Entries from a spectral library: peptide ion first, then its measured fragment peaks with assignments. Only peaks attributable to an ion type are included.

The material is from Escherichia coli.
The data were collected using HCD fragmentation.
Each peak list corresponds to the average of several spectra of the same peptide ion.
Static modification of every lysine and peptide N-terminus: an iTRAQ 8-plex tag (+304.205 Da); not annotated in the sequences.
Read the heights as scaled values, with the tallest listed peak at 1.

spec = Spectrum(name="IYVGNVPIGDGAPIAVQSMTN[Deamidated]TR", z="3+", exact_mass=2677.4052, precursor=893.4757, mz_values=[101.0720,104.0540,136.0770,175.1204,226.1207,268.1671,276.1689,282.1837,305.2116,383.1955,391.1988,418.2978,440.2177,581.3624,680.4330,838.3728,851.4955,922.5652,950.5679,1008.4815,1218.6289], intensity_values=[0.14,0.07,0.20,0.27,0.07,0.07,1.00,0.16,0.17,0.13,0.06,0.27,0.09,0.17,0.12,0.06,0.30,0.07,0.44,0.08,0.21], ann=["imm(Q)","imm(M)","imm(Y)","y1","internal GAP","internal PIG","y2","internal API","whole tag","internal PIGD","y3","b1","internal PIGDG","b2","b3","y7","b5","a6","b6","y9","y11"])
Probability: 0.99

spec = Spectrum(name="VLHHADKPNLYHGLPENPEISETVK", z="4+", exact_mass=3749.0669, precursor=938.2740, mz_values=[110.0720,136.0761,305.2106,341.1463,404.2796,451.3148,517.3627,550.3843,651.4302,697.7296,698.0615,735.4222,848.8018,867.5107,977.5463,980.5919,1017.5695,1046.0747,1102.6117,1103.1267,1272.6870], intensity_values=[0.70,0.16,0.62,0.32,0.35,1.00,0.10,0.27,0.24,0.20,0.28,0.20,0.18,0.49,0.11,0.11,0.11,0.11,0.22,0.30,0.10], ann=["imm(H)","imm(Y)","whole tag","internal PEN","b1","y1","b2","y2","y3","b13+++","b13+++ isotope","b14+++","b17+++","y5","b6","y6","b12++","b13++","b14++","b14++ isotope","b17++"])
Probability: 0.99